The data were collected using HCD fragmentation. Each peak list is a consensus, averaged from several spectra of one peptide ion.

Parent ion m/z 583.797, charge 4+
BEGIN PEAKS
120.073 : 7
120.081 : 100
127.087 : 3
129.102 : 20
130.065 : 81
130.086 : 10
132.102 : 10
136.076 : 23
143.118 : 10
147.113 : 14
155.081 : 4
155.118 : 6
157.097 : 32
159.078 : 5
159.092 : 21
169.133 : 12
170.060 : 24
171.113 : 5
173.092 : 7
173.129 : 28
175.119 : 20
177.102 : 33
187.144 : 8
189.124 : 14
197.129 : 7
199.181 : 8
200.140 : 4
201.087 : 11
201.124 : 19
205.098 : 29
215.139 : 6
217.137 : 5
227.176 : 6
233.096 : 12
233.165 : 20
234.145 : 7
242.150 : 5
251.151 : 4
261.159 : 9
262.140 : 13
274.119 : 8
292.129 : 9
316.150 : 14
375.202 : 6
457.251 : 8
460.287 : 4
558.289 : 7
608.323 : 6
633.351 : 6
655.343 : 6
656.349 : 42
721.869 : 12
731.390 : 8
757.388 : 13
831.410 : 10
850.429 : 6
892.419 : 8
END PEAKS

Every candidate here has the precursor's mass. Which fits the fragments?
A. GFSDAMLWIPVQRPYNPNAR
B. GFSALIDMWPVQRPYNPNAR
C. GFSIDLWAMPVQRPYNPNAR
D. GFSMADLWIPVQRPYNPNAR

C, which is GFSIDLWAMPVQRPYNPNAR. How many b and y ions match? 7 for A, 7 for B, 10 for C and 7 for D.

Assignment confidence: almost certain
Explained peaks: 120.081 imm. F, 656.349 y11(2+), 177.102 a2, 205.098 b2, 173.129 SI-28 internal, 136.076 imm. Y, 159.092 imm. W, 175.119 y1, 201.124 SI internal, 316.150 SID internal, 757.388 y13(2+), 721.869 y12(2+), 169.133 PV-28 internal, 831.410 y7, 292.129 b3, 274.119 b3-18, 457.251 y4, 558.289 y9(2+), 197.129 PV internal, 850.429 y14(2+)